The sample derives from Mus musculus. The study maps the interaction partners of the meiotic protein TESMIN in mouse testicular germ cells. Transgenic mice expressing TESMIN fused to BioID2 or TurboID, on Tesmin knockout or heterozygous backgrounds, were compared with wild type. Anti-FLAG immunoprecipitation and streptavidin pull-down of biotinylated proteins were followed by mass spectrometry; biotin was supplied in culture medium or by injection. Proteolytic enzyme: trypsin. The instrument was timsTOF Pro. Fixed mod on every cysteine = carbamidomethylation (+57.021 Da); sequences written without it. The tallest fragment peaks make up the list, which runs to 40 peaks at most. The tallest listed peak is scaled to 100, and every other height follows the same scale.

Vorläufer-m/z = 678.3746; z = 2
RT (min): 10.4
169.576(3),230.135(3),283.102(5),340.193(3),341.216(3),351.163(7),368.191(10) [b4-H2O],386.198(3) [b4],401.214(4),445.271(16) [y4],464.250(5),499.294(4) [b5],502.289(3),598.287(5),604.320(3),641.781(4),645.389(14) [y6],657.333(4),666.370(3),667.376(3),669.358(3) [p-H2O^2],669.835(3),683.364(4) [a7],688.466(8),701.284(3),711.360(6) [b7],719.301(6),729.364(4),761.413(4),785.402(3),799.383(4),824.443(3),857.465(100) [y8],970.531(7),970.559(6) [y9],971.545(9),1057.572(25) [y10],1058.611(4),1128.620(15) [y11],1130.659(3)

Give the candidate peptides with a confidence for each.
LNASLPDTVGQLK
Estimated probability: 0.99

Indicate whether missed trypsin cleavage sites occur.
Missed sites: 0.

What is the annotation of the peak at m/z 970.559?
Ion: y9. m/z: 970.559. Corresponds to the last 9 residues (LPDTVGQLK), charge 1+.

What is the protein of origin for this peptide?
Ubiquitin domain-containing protein 1 (Ubtd1, Q91WB7), residues 163 to 175.

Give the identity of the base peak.
m/z 857.465, ion y8, the last 8 residues (PDTVGQLK), charge 1+.